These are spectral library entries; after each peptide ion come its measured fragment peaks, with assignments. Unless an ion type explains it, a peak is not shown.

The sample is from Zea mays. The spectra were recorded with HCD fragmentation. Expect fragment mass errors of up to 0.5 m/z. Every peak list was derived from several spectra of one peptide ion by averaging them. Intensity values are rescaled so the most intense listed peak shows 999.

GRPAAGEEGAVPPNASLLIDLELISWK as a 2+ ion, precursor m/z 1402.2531
147.2	86	y1
159.1	111	immonium W
197.2	113	b2-NH3
214.2	75	b2
333.2	85	y2
402.3	87	y3-H2O
420.3	202	y3
533.3	95	y4
622.3	73	b7-NH3
646.5	86	y5
731.5	112	b16++
768.5	134	b8
788.1	106	b17++
825.6	79	b9
844.6	204	b18++
888.7	147	y7
896.5	173	b10
958.7	72	b20++
967.6	581	a11
995.6	999	b11
996.7	258	b11 isotope
1003.6	107	y8
1015.3	157	b21++
1079.7	145	b22++
1116.8	72	y9
1136.4	122	b23++
1374.7	83	b15
1393.5	100	precursor-H2O++
1444.9	118	b16-NH3
1687.9	91	b18
1809.0	257	y16
1810.2	74	y16 isotope
How sure: near certain, 99%

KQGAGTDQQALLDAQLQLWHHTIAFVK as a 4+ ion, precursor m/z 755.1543
129.4	627	b2++
147.2	212	y1
229.3	181	a2 or y2-NH3
246.1	200	y2
385.3	180	b4
464.3	192	y4
493.5	219	b10++
543.4	191	b6
658.4	340	b7
786.5	278	b8
815.5	223	y7
846.7	434	y14++
904.3	999	y15++
952.6	295	y8
953.6	182	y8 isotope
960.9	956	y16++
968.5	175	b10-NH3
985.6	326	b10
1098.8	184	b11
1138.7	220	y9
How sure: near certain, 99%

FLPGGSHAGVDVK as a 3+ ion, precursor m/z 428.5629
147.2	931	y1
233.2	999	a2
246.2	995	y2
261.2	105	b2
361.2	88	y3
464.0	98	y10++
512.3	190	y11++
517.4	189	y5
588.4	220	y6
725.5	89	y7
926.6	175	y10
How sure: near certain, 99%